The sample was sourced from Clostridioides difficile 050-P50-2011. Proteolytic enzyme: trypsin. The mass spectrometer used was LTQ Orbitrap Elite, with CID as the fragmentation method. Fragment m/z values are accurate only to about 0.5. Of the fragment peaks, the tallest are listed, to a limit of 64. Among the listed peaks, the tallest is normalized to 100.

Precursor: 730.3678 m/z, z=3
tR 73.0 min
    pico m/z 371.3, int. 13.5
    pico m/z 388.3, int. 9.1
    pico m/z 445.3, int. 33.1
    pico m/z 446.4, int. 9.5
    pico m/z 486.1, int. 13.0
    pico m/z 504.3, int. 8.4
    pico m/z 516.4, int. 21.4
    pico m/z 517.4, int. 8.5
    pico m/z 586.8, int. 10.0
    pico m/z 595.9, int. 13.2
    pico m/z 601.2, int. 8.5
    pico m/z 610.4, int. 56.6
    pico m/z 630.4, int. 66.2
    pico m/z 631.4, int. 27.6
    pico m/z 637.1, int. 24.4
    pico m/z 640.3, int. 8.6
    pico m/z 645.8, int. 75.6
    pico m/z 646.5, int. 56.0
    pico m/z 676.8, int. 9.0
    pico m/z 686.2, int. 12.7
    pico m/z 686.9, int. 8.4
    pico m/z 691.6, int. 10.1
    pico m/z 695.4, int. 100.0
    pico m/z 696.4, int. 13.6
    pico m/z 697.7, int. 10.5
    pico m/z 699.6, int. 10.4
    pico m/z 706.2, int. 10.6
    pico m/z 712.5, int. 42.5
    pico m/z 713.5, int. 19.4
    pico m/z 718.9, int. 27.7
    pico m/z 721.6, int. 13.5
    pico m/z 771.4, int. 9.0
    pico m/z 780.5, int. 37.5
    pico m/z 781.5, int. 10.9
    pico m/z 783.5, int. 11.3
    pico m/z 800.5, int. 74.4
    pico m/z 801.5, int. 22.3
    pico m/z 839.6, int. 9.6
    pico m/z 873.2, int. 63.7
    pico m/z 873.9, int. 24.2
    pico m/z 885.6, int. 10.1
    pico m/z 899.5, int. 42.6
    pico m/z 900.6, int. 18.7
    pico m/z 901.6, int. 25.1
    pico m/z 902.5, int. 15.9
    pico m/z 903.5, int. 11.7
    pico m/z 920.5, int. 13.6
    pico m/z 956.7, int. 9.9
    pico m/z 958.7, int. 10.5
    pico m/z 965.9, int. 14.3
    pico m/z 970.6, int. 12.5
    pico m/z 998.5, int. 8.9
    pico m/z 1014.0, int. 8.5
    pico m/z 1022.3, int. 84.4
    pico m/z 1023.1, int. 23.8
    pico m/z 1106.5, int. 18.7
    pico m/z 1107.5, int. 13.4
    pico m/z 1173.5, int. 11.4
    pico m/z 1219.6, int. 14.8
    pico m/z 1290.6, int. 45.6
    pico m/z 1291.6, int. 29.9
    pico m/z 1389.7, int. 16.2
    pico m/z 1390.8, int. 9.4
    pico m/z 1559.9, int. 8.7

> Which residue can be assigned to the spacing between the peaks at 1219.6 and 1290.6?
Taking the difference yields 71.0, in agreement with alanine (A), residue mass 71.0.

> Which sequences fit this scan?
SGETEDSTIADLAVAVNAGQIK, probability 99%

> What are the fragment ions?
y3-17 at 371.3; y3 at 388.3; y4 at 445.3; y4+i at 446.4; b5 at 504.3; y5 at 516.4; y5+i at 517.4; b6-18 or b12-18(2+) at 601.2; b12(2+) at 610.4; y6 at 630.4; y6+i at 631.4; b13(2+) at 645.8; b14(2+) at 695.4; b7 at 706.2; y7-17 at 712.5; y7-17+i at 713.5; b16-18(2+) at 771.4; b16(2+) at 780.5; y8-17 at 783.5; y8 at 800.5; y8+i at 801.5; b18(2+) at 873.2; y9 at 899.5; y9+i at 900.6; b19(2+) at 901.6; b9 at 920.5; y19(2+) at 958.7; b20(2+) at 965.9; y10 at 970.6; b21(2+) at 1022.3; b11 at 1106.5; b11+i at 1107.5; b12 at 1219.6; b13 at 1290.6; b13+i at 1291.6; b14 at 1389.7; b14+i at 1390.8; b16 at 1559.9

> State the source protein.
Enolase (eno, Q181T5), residues 369 to 390.

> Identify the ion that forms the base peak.
m/z 695.4 is due to b14(2+), that is, the first 14 residues (SGETEDSTIADLAV), charge 2+.

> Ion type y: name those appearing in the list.
y3, y4, y5, y6, y8, y9, y10 and y19.